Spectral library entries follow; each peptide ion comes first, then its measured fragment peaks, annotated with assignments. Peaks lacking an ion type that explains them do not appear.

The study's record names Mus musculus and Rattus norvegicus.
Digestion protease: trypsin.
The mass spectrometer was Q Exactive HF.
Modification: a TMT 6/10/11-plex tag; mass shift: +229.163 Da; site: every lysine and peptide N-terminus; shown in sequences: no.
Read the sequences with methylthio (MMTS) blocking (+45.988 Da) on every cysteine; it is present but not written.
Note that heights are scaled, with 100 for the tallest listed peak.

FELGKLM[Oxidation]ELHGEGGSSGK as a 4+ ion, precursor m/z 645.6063
110.071  69 [imm H]
120.080  11 [imm F]
230.169  100 [whole tag]
349.240  5 [a1]
376.274  17 [y1]
377.236  7 [b1]
415.283  2 [y2-H2O]
433.294  20 [y2]
478.282  4 [a2]
506.278  18 [b2]
517.323  20 [b5²⁺]
520.325  21 [y3]
522.765  9 [y9²⁺]
558.317  4 [b10³⁺]
558.651  6 [b10³⁺ M+1]
573.865  12 [b6²⁺]
577.323  4 [b11³⁺]
579.302  7 [y10²⁺]
607.358  12 [y4]
619.363  7 [b3]
620.338  9 [b12³⁺]
629.605  36 [parent-CH4SO⁴⁺]
629.856  52 [parent-CH4SO⁴⁺ M+1]
641.098  7 [parent-H2O⁴⁺]
658.351  4 [b14³⁺]
664.377  13 [y5]
676.383  4 [b4]
711.902  18 [b8²⁺]
721.400  31 [y6]
768.444  17 [b9²⁺]
768.947  19 [b9²⁺ M+1]
836.972  6 [b10²⁺]
850.438  6 [y7]
907.464  30 [y8]
Confidence in the match: 99%

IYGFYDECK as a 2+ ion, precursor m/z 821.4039
120.080  9 [imm F]
136.075  9 [imm Y]
230.169  100 [whole tag]
315.257  26 [a1]
343.252  26 [b1]
376.274  6 [y1]
478.320  1 [a2]
506.315  13 [b2]
525.269  9 [y2]
563.336  9 [b3]
636.300  2 [y3-H2O]
654.312  17 [y3]
682.407  5 [a4]
710.405  7 [b4]
769.341  6 [y4]
873.466  4 [b5]
932.398  8 [y5]
988.490  16 [b6]
1079.470  4 [y6]
1117.536  6 [b7]
1136.489  12 [y7]
1266.527  1 [b8]
1299.553  28 [y8]
Confidence in the match: 99%

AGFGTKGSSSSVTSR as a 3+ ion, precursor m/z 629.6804
112.086  8 [imm R-NH3]
120.080  12 [imm F]
158.091  21 [y1-NH3]
175.118  34 [y1]
230.169  100 [whole tag]
245.123  7 [y2-NH3]
262.117  2 [int. GFG]
262.149  4 [y2]
273.210  14 [a1]
301.205  21 [b1]
330.232  4 [a2]
346.170  6 [y3-NH3]
358.225  13 [b2]
363.196  2 [y3]
477.300  9 [a3]
505.294  10 [b3]
510.814  4 [b6²⁺]
539.326  4 [b7²⁺]
562.314  8 [b4]
582.841  4 [b8²⁺]
623.676  38 [parent-H2O³⁺]
635.364  3 [a5]
645.353  7 [b5-H2O]
663.363  4 [b5]
669.874  3 [b10²⁺]
691.874  6 [y12²⁺]
704.381  7 [b11-H2O²⁺]
713.387  10 [b11²⁺]
753.917  3 [b12-H2O²⁺]
762.918  11 [b12²⁺]
765.403  7 [y13²⁺]
793.916  10 [y14²⁺]
794.417  11 [y14²⁺ M+1]
813.445  9 [b13²⁺]
856.953  11 [b14²⁺]
Confidence in the match: 99%

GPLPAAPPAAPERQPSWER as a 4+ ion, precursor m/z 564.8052
112.086  5 [imm R-NH3]
141.101  23 [int. PA-CO]
157.108  3 [y1-H2O]
158.092  5 [y1-NH3]
159.091  9 [imm W]
167.117  2 [int. PP-CO]
169.096  29 [int. PA]
175.118  24 [y1]
195.112  8 [int. PP]
199.106  6 [int. PE-CO]
209.091  1 [int. PE-H2O]
226.117  3 [int. QP]
227.101  5 [int. PE]
230.169  36 [whole tag]
240.132  9 [int. PAA]
259.195  3 [a1]
266.148  2 [int. APP]
274.116  2 [int. SW]
287.133  1 [y2-NH3]
287.190  26 [b1]
337.185  3 [int. PAAP]
383.201  6 [int. PER]
384.242  11 [b2]
469.331  46 [a3]
475.238  11 [y12³⁺]
497.326  100 [b3]
507.589  19 [y13³⁺]
507.924  30 [y13³⁺ M+1]
592.789  9 [y9²⁺]
594.377  2 [b4]
619.798  2 [y10-NH3²⁺]
628.309  7 [y10²⁺]
637.420  18 [a5]
657.294  2 [y5-NH3]
663.827  14 [y11²⁺]
665.414  40 [b5]
674.321  8 [y5]
708.456  14 [a6]
712.354  79 [y12²⁺]
736.451  38 [b6]
751.874  2 [y13-H2O²⁺]
752.369  7 [y13-NH3²⁺]
760.880  53 [y13²⁺]
796.398  5 [y14²⁺]
796.901  6 [y14²⁺ M+1]
802.384  2 [y6]
831.915  6 [y15²⁺]
1167.549  3 [y9-NH3]
Confidence in the match: 99%